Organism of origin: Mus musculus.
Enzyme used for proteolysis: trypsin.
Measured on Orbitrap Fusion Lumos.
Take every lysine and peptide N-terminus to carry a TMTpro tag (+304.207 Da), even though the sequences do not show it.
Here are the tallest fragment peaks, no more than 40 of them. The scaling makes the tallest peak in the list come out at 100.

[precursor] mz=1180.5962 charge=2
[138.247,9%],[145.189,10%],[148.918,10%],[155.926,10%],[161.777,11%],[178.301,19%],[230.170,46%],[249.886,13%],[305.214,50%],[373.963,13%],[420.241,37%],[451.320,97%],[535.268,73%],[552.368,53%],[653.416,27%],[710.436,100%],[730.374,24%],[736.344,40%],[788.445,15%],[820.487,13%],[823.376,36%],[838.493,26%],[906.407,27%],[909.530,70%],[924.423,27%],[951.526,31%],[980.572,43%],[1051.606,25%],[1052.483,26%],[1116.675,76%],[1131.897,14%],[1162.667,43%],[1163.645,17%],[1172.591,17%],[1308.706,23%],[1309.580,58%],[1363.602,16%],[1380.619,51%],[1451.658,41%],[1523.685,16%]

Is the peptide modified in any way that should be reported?
No, none to report.

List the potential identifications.
DDSNSTQEQAAAQGTTK - high

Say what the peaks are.
intact tag at 305.21 | b1 at 420.24 | y1 at 451.32 | b2 at 535.27 | y2 at 552.37 | y3 at 653.42 | y4 at 710.44 | b4 at 736.34 | y5-H2O at 820.49 | b5 at 823.38 | y5 at 838.49 | b6-H2O at 906.41 | y6 at 909.53 | b6 at 924.42 | y7 at 980.57 | y8 at 1051.61 | b7 at 1052.48 | y10 at 1308.71 | b9 at 1309.58 | b10-NH3 at 1363.60 | b10 at 1380.62 | b11 at 1451.66